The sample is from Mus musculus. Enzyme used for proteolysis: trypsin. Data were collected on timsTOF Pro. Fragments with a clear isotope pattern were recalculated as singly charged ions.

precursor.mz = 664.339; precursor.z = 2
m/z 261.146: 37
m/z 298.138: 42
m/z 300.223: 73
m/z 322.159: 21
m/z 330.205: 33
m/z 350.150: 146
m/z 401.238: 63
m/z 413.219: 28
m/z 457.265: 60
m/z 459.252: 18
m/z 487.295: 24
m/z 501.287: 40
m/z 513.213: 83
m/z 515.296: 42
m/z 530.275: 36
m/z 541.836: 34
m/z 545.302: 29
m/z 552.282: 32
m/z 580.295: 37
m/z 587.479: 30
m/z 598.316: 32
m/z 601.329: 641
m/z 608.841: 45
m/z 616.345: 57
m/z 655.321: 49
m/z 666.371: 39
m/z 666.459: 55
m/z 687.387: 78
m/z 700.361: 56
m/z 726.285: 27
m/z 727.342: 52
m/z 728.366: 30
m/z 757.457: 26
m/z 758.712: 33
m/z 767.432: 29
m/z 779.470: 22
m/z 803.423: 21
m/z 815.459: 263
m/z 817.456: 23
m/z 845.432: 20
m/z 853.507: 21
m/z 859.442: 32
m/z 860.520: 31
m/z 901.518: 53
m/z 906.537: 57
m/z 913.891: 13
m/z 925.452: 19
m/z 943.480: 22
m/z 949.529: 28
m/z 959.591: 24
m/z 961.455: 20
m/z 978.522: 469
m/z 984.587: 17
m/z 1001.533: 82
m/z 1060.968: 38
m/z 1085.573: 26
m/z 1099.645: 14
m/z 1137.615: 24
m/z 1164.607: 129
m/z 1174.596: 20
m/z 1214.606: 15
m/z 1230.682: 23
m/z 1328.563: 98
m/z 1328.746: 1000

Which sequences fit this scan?
YWYK(hib)PEISR [very likely]

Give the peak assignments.
350.150 [b2] | 513.213 [b3] | 601.329 [y5] | 727.342 [b4] | 815.459 [y6] | 978.522 [y7] | 1164.607 [y8]

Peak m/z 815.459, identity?
What appears at m/z 815.459 is y6, namely the last 6 residues (KPEISR), charge 1+.

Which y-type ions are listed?
y5, y6, y7 and y8.

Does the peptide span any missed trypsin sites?
Zero missed sites.

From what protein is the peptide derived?
Tensin-1 (Tns1, E9Q0S6), residues 1615 to 1623.